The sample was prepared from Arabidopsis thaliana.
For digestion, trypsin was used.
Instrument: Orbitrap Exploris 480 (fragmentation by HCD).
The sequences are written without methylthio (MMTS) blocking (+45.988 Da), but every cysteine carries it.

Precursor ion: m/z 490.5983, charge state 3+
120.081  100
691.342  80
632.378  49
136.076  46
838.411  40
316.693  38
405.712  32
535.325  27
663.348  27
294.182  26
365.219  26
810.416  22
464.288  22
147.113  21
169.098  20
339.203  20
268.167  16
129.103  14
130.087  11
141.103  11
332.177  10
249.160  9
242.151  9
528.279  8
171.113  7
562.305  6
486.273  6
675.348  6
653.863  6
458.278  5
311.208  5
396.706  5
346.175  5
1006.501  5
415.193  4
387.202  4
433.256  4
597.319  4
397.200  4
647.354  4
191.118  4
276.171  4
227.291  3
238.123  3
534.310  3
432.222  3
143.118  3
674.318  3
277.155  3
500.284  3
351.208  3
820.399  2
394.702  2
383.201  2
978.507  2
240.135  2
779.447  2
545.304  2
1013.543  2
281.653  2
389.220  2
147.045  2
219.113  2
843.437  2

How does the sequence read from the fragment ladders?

A precursor at m/z 490.5983 with charge 3+ means a neutral mass of 1468.773 Da.

Reading from the C-terminal end, the y series starts at water plus a proton (19.018):
y1 147.113: +128.095 = K
y2 294.182: +147.069 = F
y3 365.219: +71.037 = A
y4 464.288: +99.069 = V
y5 535.325: +71.037 = A
y6 632.378: +97.053 = P
y7 779.447: +147.069 = F
Remaining mass between the last y ion and MH+: 690.33 = an unresolved gap

In the b series, reading runs from the N-terminus and begins at a proton (1.007):
b2 277.155: +276.148 = a gap, perhaps L/I + Y
b3 433.256: +156.101 = R
b4 562.305: +129.049 = E
b5 691.342: +129.037 = E
b6 838.411: +147.069 = F
b8 1006.501: +168.090 = a gap, perhaps A + P

Partial sequence: [276.148 Da]REEFPAVAFK.

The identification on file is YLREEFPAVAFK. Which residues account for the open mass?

YL accounts for the 276.148 gap (calc. 276.147).
The peptide's calculated mass is 1468.771 Da.

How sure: almost certain
What each peak is:
120.081  F immonium
129.103  y1-H2O
130.087  y1-NH3
136.076  Y immonium
141.103  PA-CO internal
143.118  AV-CO internal
147.113  y1
169.098  PA internal
171.113  AV internal
191.118  AF-CO internal
219.113  AF internal
242.151  AVA internal
249.160  a2
268.167  y5 2+
276.171  y2-H2O
277.155  b2
281.653  b4 2+
294.182  y2
316.693  y6 2+
339.203  PAVA internal
346.175  b5 2+
365.219  y3
389.220  AVAF internal
415.193  REE internal
433.256  b3
464.288  y4
486.273  PAVAF internal
528.279  LREE internal
535.325  y5
562.305  b4
597.319  y10 2+
632.378  y6
653.863  y11 2+
663.348  a5
674.318  b5-NH3
691.342  b5
779.447  y7
810.416  a6
820.399  b6-H2O
838.411  b6
978.507  a8
1006.501  b8